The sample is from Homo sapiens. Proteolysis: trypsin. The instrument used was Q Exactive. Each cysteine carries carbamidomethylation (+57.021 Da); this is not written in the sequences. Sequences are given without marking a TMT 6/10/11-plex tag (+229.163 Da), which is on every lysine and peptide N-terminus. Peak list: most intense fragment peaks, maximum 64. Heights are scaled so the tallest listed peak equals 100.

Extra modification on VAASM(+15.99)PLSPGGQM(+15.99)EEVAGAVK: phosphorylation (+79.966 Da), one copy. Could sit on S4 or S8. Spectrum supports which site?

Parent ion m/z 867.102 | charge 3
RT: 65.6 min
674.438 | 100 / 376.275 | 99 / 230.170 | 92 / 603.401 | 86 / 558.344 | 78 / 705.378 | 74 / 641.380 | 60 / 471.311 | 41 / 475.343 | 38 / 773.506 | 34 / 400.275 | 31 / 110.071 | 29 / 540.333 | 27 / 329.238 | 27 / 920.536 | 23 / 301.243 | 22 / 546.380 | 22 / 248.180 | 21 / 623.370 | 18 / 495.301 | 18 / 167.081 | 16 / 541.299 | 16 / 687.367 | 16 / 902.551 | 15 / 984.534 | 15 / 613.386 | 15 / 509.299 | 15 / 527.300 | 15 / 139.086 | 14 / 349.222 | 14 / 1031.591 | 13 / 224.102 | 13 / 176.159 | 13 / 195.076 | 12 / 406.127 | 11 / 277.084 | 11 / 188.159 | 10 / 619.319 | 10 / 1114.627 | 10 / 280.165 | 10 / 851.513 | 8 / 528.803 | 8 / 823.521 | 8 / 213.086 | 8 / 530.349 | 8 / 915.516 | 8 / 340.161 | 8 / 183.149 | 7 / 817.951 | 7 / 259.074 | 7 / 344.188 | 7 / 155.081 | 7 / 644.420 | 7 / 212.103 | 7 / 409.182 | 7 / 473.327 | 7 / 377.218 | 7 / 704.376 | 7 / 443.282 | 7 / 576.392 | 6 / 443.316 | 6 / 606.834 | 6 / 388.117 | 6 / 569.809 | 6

The ion evidence from b4 at 558.344, b5 at 705.378 and b7 at 915.516 matches a modified S8 and not a modification on S4. The position is S8, as in VAASM(+15.99)PLS(+79.97)PGGQM(+15.99)EEVAGAVK.

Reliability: 99%
Fragment assignments:
y1: 376.275
y2: 475.343
y3: 546.380
y4: 603.401
y5: 674.438
y6: 773.506
y7: 902.551
y8: 1031.591
b1: 329.238
b2: 400.275
b3: 471.311
b4: 558.344
b5: 705.378
b7: 915.516
y9-CH4SO: 1114.627
b4-H2O: 540.333
b5-CH4SO: 641.380
b5-H2O: 687.367
b7-CH4SO: 851.513
b8-H3PO4: 984.534
a1: 301.243
a3: 443.316
a4: 530.349
int. PG: 155.081
int. PGG: 212.103
int. M(+15.99)E-H2O: 259.074
int. M(+15.99)E: 277.084
int. PGGQ: 340.161
int. M(+15.99)EE-H2O: 388.117
int. M(+15.99)EE: 406.127
whole tag: 230.170